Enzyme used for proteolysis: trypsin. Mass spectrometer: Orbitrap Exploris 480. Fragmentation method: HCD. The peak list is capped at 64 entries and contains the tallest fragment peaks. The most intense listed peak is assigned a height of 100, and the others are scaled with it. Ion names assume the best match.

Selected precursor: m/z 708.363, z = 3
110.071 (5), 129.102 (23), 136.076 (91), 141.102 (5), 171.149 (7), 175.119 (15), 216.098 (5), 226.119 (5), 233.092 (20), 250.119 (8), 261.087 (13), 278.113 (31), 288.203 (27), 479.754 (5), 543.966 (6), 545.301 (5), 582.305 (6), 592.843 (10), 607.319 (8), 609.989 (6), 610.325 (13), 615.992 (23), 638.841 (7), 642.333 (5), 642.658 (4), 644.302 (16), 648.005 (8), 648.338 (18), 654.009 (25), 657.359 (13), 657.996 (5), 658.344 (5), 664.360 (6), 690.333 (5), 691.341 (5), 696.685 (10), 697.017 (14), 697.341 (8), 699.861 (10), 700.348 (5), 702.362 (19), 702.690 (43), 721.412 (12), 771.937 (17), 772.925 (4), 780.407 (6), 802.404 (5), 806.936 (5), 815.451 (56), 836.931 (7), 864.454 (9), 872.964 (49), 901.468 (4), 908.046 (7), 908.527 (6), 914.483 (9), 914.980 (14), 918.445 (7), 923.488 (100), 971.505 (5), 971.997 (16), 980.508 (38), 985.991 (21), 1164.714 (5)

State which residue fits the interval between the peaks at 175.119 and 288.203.
Taking the difference yields 113.084, in agreement with leucine or isoleucine (L/I), residue mass 113.084.

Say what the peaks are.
{"imm Y": 136.076, "y1": 175.119, "int NT": 216.098, "a2": 250.119, "b2-NH3": 261.087, "b2": 278.113, "y2": 288.203, "y7++": 479.754, "y4": 545.301, "y9++": 592.843, "y15+++": 615.992, "y16+++": 654.009, "y10++": 657.359, "parent-H2O+++": 702.362, "parent-NH3+++": 702.690, "y11++": 721.412, "y12++": 771.937, "y6": 802.404, "y13-NH3++": 806.936, "y13++": 815.451, "y14-NH3++": 864.454, "y14++": 872.964, "y15-H2O++": 914.483, "y15-NH3++": 914.980, "b15++": 918.445, "y15++": 923.488, "y16-H2O++": 971.505, "y16-NH3++": 971.997, "y16++": 980.508}

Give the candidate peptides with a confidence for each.
YNTDSTKEILRQEQEIR (prob. 0.99)